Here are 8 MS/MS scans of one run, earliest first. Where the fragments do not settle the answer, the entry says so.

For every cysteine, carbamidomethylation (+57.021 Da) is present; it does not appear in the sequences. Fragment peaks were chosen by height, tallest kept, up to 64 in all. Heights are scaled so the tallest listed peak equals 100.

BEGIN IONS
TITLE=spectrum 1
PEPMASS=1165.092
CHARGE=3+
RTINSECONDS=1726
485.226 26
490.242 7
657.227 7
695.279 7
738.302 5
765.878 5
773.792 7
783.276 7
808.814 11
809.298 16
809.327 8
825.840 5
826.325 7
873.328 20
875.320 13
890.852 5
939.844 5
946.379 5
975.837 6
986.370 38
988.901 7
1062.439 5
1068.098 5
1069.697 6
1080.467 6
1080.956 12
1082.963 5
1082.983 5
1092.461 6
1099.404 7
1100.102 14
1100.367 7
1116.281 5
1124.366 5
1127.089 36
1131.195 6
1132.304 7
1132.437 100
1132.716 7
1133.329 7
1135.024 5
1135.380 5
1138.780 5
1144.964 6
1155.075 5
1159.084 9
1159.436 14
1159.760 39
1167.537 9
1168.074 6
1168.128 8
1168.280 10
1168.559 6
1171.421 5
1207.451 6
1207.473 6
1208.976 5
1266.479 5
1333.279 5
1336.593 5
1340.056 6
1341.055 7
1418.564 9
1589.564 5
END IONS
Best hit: RCPAPGDTQHS[+79.9663]EEAEPEPSQEAES[+79.9663]GS[+79.9663]WER
Certainty: 40%
Competing matches: RCPAPGDT[+79.9663]QHSEEAEPEPSQEAES[+79.9663]GS[+79.9663]WER, probability 15%
Precursor neutral mass: 3492.254 Da
Marked peaks (top candidate): {"b4": 485.226, "y3": 490.242, "y4": 657.227, "y6-H3PO4": 783.276, "b14++": 808.814, "y14-H3PO4++": 825.840, "b15++": 873.328, "b17++": 986.370, "precursor-H3PO4+++": 1132.437, "precursor-H2O+++": 1159.084, "precursor-NH3+++": 1159.436}

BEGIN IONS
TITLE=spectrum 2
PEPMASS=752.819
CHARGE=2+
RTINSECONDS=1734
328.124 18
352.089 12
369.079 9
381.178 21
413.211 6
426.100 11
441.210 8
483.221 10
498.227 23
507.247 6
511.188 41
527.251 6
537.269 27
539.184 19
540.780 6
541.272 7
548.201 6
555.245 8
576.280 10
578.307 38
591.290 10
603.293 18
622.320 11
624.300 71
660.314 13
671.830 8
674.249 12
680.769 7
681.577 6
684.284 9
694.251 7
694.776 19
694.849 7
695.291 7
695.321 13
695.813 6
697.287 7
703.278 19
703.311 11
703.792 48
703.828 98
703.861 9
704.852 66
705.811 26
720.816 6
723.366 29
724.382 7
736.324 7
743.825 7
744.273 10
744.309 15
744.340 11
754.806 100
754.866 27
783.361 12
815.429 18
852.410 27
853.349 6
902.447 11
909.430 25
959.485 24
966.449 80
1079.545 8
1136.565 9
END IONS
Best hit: SNS[+79.9663]GLGGEVSGVM[+15.9949]SK
Certainty: 90%
Competing matches: S[+79.9663]NSGLGGEVSGVM[+15.9949]SK, probability 5%
Intensity explained: 48%; Backbone bonds with an ion: 9 of 14; Protein: LIM domain-containing protein 1 (LIMD1, Q9UGP4); Precursor neutral mass: 1503.623 Da
Marked peaks (top candidate): {"b4-H3PO4": 328.124, "b3": 369.079, "y3": 381.178, "b4": 426.100, "b5-H3PO4": 441.210, "b6-H3PO4": 498.227, "a5": 511.188, "y5": 537.269, "b5": 539.184, "b7-H3PO4": 555.245, "y13-H3PO4++": 603.293, "y6": 624.300, "y14-H3PO4++": 660.314, "precursor-H3PO4++": 703.828, "precursor-CH4SO++": 720.816, "y7": 723.366, "precursor-NH3++": 744.309, "b9-H3PO4": 783.361, "y8": 852.410, "y9": 909.430, "y10": 966.449, "y11": 1079.545, "y12": 1136.565}

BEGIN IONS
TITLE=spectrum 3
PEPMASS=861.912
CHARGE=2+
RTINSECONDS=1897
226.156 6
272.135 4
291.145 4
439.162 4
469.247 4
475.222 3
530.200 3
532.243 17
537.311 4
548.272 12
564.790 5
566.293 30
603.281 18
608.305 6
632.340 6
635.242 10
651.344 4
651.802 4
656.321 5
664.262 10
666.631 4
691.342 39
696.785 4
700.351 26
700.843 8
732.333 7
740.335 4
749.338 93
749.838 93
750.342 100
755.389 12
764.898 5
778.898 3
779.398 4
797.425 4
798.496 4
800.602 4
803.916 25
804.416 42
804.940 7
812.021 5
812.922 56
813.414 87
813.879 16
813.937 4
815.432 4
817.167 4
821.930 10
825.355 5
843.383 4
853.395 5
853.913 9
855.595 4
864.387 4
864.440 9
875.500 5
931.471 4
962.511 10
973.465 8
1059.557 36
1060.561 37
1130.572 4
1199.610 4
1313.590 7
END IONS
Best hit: PKPSSS[+79.9663]PVIFAGGQDR
Certainty: 95%
Intensity explained: 60%; Backbone bonds with an ion: 8 of 15; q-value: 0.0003; Protein: Poly(rC)-binding protein 2 (PCBP2, Q15366); Precursor neutral mass: 1721.809 Da
Marked peaks: {"b2": 226.156, "y2-H2O": 272.135, "y4": 475.222, "y5": 532.243, "y11-H3PO4++": 564.790, "b6-H3PO4": 566.293, "y6": 603.281, "y12-H3PO4++": 608.305, "internal PSSS[+79.9663]PV": 635.242, "b6": 664.262, "y14-H3PO4++": 700.351, "y7-H2O": 732.333, "y14-H2O++": 740.335, "y14++": 749.338, "y14++ isotope": 749.838, "y7": 750.342, "precursor-H3PO4++": 812.922, "precursor-NH3++": 853.395, "b9-H3PO4": 875.500, "y9": 962.511, "b9": 973.465, "y10": 1059.557, "y10 isotope": 1060.561, "y12": 1313.590}

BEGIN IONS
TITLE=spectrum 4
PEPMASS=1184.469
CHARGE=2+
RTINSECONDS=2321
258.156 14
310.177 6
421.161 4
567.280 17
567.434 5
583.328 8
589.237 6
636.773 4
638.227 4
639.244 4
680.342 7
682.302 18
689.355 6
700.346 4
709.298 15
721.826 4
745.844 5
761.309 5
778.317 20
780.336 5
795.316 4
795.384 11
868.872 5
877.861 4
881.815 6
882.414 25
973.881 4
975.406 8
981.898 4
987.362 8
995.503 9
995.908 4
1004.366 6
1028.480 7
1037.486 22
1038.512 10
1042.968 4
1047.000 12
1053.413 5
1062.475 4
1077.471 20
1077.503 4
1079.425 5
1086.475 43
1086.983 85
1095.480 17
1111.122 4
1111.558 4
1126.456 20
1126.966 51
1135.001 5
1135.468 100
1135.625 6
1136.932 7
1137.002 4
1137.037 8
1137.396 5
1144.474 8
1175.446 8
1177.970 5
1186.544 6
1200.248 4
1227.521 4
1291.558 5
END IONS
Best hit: RTGS[+79.9663]NIS[+79.9663]GASS[+79.9663]DISLDEQYK
Certainty: 50%
Competing matches: RTGS[+79.9663]NIS[+79.9663]GAS[+79.9663]SDISLDEQYK, probability 35%
Protein: Oxysterol-binding protein 1 (OSBP, P22059); Precursor neutral mass: 2366.923 Da
Marked peaks (top candidate): {"b2": 258.156, "y2": 310.177, "y4": 567.280, "b12-H3PO4++": 638.227, "y5": 682.302, "b6": 709.298, "b7-H3PO4": 778.317, "y6": 795.384, "y15-H2O++": 877.861, "y7": 882.414, "y8": 995.503, "b9": 1004.366, "precursor-H3PO4++": 1135.468, "precursor-H2O++": 1175.446}

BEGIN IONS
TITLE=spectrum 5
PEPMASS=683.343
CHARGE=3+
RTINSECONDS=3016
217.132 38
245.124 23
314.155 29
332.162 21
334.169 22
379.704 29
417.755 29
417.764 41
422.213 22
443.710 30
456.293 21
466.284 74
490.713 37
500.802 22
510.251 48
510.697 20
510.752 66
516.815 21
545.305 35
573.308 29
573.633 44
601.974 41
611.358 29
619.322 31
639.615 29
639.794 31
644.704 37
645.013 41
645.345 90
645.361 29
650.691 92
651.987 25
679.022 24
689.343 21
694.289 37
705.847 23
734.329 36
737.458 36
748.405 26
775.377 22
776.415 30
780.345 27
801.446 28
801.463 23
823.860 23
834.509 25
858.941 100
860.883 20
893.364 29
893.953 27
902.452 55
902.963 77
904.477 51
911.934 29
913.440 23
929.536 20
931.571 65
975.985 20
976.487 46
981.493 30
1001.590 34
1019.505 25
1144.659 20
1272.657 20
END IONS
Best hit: PFSPPIHSSS[+79.9663]PPPIAPLAR
Certainty: 35%
Competing matches: PFSPPIHS[+79.9663]SSPPPIAPLAR, probability 35%; PFSPPIHSS[+79.9663]SPPPIAPLAR, probability 15%
Protein: SH3-containing GRB2-like protein 3-interacting protein 1 (SGIP1, Q9BQI5); Precursor neutral mass: 2047.007 Da
Marked peaks (top candidate): {"a2": 217.132, "b2": 245.124, "b3-H2O": 314.155, "b3": 332.162, "b7-H2O++": 379.704, "y8++": 417.764, "y4": 456.293, "y9++": 466.284, "y10-H3PO4++": 500.802, "b10-H3PO4++": 510.251, "y17+++": 601.974, "precursor-H3PO4+++": 650.691, "y7": 737.458, "a7": 748.405, "b7": 776.415, "y8": 834.509, "y16++": 858.941, "y17-NH3++": 893.953, "y17++": 902.452, "y9": 931.571, "y18++": 975.985, "b10-H3PO4": 1019.505, "y12": 1272.657}

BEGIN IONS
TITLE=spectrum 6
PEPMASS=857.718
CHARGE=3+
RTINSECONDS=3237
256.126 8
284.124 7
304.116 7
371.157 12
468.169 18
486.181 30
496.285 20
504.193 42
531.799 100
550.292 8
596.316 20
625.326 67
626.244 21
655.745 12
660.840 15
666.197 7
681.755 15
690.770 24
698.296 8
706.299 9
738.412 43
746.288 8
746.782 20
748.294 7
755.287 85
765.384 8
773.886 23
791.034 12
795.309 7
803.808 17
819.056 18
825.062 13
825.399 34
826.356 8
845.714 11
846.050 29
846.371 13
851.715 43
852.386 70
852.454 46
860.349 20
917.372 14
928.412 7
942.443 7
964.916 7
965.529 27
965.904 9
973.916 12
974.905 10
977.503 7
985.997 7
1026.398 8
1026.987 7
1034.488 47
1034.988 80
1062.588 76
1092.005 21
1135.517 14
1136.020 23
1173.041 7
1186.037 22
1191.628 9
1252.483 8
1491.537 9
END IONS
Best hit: EATSDPSRT[+79.9663]PEEEPLNLEGLVAH
Certainty: 95%
Intensity explained: 80%; Backbone bonds with an ion: 15 of 22; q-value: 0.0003; Protein: Tensin-1 (TNS1, Q9HBL0); Precursor neutral mass: 2570.132 Da; Peptide ends: one end was not made by the enzyme
Marked peaks: {"b3-H2O": 284.124, "b4-H2O": 371.157, "b5-H2O": 486.181, "y5": 496.285, "b5": 504.193, "y10++": 531.799, "y11++": 596.316, "y6": 625.326, "b11++": 626.244, "y12++": 660.840, "b12-H2O++": 681.755, "b12++": 690.770, "b13-H3PO4++": 706.299, "y7": 738.412, "b13-H2O++": 746.288, "b13-NH3++": 746.782, "internal PSRT[+79.9663]PE": 748.294, "b13++": 755.287, "y14-NH3++": 765.384, "y14++": 773.886, "b14-NH3++": 795.309, "b14++": 803.808, "precursor-H3PO4+++": 825.062, "precursor-H3PO4+++ isotope": 825.399, "b8-H2O": 826.356, "precursor-H2O+++": 851.715, "y8": 852.454, "b15++": 860.349, "b16++": 917.372, "y16++": 942.443, "b17-H2O++": 964.916, "y9": 965.529, "b17++": 973.916, "y18++": 1034.488, "y18++ isotope": 1034.988, "y10": 1062.588, "y19++": 1092.005, "y20++": 1135.517, "y20++ isotope": 1136.020, "b21++": 1173.041, "y21++": 1186.037, "y11": 1191.628, "b13-H2O": 1491.537}

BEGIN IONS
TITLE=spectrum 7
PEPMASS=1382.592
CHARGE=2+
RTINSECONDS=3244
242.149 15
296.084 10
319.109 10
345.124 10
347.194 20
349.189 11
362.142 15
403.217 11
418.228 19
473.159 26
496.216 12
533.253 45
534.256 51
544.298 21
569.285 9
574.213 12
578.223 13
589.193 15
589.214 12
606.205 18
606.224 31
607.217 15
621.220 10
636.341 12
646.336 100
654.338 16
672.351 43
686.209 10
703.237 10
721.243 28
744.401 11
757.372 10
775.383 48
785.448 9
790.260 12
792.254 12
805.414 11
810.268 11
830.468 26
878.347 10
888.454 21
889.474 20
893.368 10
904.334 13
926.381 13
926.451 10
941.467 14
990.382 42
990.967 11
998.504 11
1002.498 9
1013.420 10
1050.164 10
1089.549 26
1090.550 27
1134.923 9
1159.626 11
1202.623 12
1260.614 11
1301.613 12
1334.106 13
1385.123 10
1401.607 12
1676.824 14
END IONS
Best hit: M[+15.9949]TNNEDSLSPTSS[+79.9663]TLSNLELDAAEK isolated at M+1
Certainty: 30%
Competing matches: M[+15.9949]TNNEDSLSPTS[+79.9663]STLSNLELDAAEK isolated at M+1, probability 20%; M[+15.9949]TNNEDSLS[+79.9663]PTSSTLSNLELDAAEK isolated at M+1, probability 15%; M[+15.9949]TNNEDSLSPTSST[+79.9663]LSNLELDAAEK isolated at M+1, probability 15%
Precursor neutral mass: 2763.169 Da (M+1 peak)
Marked peaks (top candidate): {"b3-H2O": 345.124, "y3": 347.194, "y4": 418.228, "internal NNED": 473.159, "y5": 533.253, "y5 isotope": 534.256, "a5": 578.223, "b5-NH3": 589.193, "b5": 606.224, "y6": 646.336, "b6-H2O": 703.237, "b6": 721.243, "y7-H2O": 757.372, "y7": 775.383, "b7-H2O": 790.260, "y8": 888.454, "b8-NH3": 904.334, "b9-H2O": 990.382, "y9": 1002.498, "y10": 1089.549, "y10 isotope": 1090.550, "y11": 1202.623}

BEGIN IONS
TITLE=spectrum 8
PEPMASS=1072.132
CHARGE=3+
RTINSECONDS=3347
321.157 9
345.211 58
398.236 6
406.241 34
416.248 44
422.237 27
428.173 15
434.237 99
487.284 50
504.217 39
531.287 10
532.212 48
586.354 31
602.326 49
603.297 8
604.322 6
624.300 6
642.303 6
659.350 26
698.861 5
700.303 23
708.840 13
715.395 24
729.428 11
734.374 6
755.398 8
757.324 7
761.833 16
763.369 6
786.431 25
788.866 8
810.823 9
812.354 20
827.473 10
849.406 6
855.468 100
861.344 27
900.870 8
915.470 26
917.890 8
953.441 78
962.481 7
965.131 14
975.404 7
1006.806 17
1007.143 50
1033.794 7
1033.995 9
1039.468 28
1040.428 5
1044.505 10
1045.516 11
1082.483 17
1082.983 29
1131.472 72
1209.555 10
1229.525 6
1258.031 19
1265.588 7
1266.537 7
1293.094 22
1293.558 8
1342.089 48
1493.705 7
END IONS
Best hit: GS[+79.9663]PPLPAGPVPSQDITLS[+79.9663]S[+79.9663]EEEAEVAAPTK
Certainty: 90%
Intensity explained: 82%; Backbone bonds with an ion: 17 of 29; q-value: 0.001; Protein: Rab-like protein 6 (RABL6, Q3YEC7); Precursor neutral mass: 3213.374 Da
Marked peaks: {"b4-H3PO4": 321.157, "y3": 345.211, "y4-H2O": 398.236, "y4": 416.248, "internal PAGPV": 422.237, "internal PSQD": 428.173, "b5-H3PO4": 434.237, "y5": 487.284, "a5": 504.217, "b6-H3PO4": 531.287, "b5": 532.212, "y6": 586.354, "b7-H3PO4": 602.326, "internal PSQDIT": 642.303, "b8-H3PO4": 659.350, "b7": 700.303, "y7": 715.395, "b8": 757.324, "y14-H3PO4++": 761.833, "y8": 786.431, "y14++": 810.823, "y15-H3PO4++": 812.354, "b10-H3PO4": 855.468, "y15++": 861.344, "y9": 915.470, "y16++": 917.890, "b10": 953.441, "y17++": 975.404, "precursor-H3PO4+++": 1039.468, "y10": 1044.505, "y10 isotope": 1045.516, "y20-H3PO4++": 1082.483, "y20-H3PO4++ isotope": 1082.983, "y20++": 1131.472, "y22++": 1229.525, "y23++": 1258.031, "b13": 1265.588, "y25-H3PO4++": 1293.094, "y24++": 1293.558, "y25++": 1342.089, "b15": 1493.705}

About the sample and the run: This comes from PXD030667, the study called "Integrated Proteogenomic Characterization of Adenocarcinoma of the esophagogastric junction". Source species: Homo sapiens. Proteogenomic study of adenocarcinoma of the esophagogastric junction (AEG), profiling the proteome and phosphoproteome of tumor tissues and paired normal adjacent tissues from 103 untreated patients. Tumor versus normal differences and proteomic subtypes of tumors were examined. Peptides were produced with trypsin as the protease. Acquisition instrument: autoflex.